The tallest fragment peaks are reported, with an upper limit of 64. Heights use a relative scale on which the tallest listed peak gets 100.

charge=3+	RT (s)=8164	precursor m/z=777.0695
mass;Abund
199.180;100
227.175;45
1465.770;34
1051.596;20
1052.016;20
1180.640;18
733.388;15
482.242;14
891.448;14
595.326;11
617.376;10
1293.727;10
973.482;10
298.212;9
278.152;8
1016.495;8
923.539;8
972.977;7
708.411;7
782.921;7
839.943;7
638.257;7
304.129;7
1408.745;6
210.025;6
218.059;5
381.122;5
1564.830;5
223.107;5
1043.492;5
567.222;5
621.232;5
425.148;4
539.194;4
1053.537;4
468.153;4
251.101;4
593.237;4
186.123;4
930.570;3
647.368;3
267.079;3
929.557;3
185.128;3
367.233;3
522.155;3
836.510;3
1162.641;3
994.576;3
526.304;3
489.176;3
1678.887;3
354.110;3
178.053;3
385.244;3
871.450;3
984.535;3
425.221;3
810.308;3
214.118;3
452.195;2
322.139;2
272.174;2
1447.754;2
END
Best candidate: LIASYCNVGDIEGASKILGFMK
Posterior probability: 99%
Lower-ranked matches: n/a
Mods: none
Monoisotopic mass: 2328.1858 Da
Mass error: +0.4 ppm
Bonds covered: 19 of 21
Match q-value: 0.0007
Protein: Leucine-rich PPR motif-containing protein, mitochondrial (LRPPRC, P42704)
Position in protein: 203-224
Species: Homo sapiens
Neutral mass: 2328.187 Da
Interpreted peaks: 199.18 is a2 | 227.18 is b2 | 1465.77 is y14 | 1051.60 is y10 | 1052.02 is y20^2+ | 1180.64 is y11 | 733.39 is y14^2+ | 482.24 is y4 | 891.45 is y17^2+ | 595.33 is y5 | 1293.73 is y12 | 973.48 is y18^2+ 13C | 298.21 is b3 | 278.15 is y2 | 1016.50 is y19^2+ | 923.54 is y8 | 972.98 is y18^2+ | 708.41 is y6 | 782.92 is y15^2+ | 839.94 is y16^2+ | 304.13 is int. ASY-H2O | 1408.75 is y13 | 218.06 is int. CN | 381.12 is int. YCN | 1564.83 is y15 | 223.11 is int. SY-CO | 1043.49 is y20-NH3^2+ | 425.15 is int. ASYC | 468.15 is int. SYCN | 251.10 is int. SY | 186.12 is int. NV-CO | 647.37 is y12^2+ | 267.08 is int. YC | 185.13 is int. IA | 367.23 is b4-H2O | 836.51 is y7 | 994.58 is y9 | 526.30 is y10^2+ | 1678.89 is y16 | 354.11 is int. SYC | 385.24 is b4 | 425.22 is y3 | 214.12 is int. NV | 322.14 is int. ASY | 1447.75 is y14-H2O

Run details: Organisms in this study: Homo sapiens and Mus musculus. Digestion protease: trypsin. MS instrument: Q Exactive.